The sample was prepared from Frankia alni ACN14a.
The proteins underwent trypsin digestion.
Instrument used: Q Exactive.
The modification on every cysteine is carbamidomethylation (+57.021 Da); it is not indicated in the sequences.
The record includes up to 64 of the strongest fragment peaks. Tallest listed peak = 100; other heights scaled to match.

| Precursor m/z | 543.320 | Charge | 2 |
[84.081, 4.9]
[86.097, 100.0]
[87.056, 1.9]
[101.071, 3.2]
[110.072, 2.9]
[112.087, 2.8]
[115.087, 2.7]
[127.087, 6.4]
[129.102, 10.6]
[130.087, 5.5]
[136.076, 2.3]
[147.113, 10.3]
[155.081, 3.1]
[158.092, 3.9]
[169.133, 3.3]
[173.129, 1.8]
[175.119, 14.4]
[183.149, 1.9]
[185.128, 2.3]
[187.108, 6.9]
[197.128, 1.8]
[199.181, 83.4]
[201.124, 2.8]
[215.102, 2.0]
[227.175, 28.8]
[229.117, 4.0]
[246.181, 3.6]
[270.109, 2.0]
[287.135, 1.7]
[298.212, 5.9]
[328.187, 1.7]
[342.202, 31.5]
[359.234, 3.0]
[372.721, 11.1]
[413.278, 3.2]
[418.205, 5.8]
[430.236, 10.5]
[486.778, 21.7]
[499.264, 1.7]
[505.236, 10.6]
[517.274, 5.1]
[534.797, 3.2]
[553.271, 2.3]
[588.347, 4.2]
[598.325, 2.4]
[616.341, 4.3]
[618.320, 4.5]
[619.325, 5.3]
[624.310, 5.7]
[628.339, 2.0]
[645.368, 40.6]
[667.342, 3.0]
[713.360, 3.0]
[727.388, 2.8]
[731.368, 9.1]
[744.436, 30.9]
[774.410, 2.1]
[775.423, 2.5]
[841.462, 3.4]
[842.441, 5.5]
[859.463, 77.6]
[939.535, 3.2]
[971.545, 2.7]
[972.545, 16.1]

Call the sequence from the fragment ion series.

The precursor ion at m/z 543.320 carries charge 2+, so its neutral mass is 1084.625 Da.

y ions: C-terminus first, starting mass water plus a proton (19.018):
y1 147.113: +128.095 = K
y 588.347: +441.234 = a stretch of undetermined residues
y 645.368: +57.021 = G
y 744.436: +99.068 = V
y 859.463: +115.027 = D
y 972.545: +113.082 = L/I
Subtracting the last y ion from MH+: 113.09 = L/I

b ions, from the N-terminus, starting at a proton (1.007):
b2 227.175: +226.168 = possibly L/I + L/I
b3 342.202: +115.027 = D
b 939.535: +597.333 = a stretch of undetermined residues
Subtract the last b ion from the whole peptide (MH+, less water): 128.09 = K

Reading, N- to C-terminus: LLDVG{441.234}K (unresolved stretches are given as masses). L stands for leucine or isoleucine, which have the same mass.

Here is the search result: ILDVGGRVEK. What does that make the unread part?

441.234 Da is GRVE, whose residues add up to 441.234.
Whole peptide: calculated 1084.624 Da, measured 1084.625.

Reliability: very high
Interpreted peaks: 86.10: L/I immonium, 199.18: a2, 859.46: y8, 645.37: y6, 342.20: b3, 744.44: y7, 227.18: b2, 486.78: y9(2+), 972.55: y9, 372.72: y7(2+), 129.10: y1-H2O, 430.24: y8(2+), 147.11: y1, 187.11: internal-DV-CO, 130.09: y1-NH3, 842.44: y8-NH3, 84.08: K-NH3 immonium, 588.35: y5, 229.12: internal-LD, 939.54: b9, 112.09: R-NH3 immonium, 201.12: internal-LD-CO, 628.34: y6-NH3, 215.10: internal-DV, 328.19: internal-LDV
Further peaks fit a co-eluting peptide: GPDQQKPVGVLSGGER, charge 3, m/z 541.95; its peaks: 155.08: b2, 175.12: y1, 270.11: b3, 418.21: y4, 505.24: y5, 618.32: y6, 774.41: y8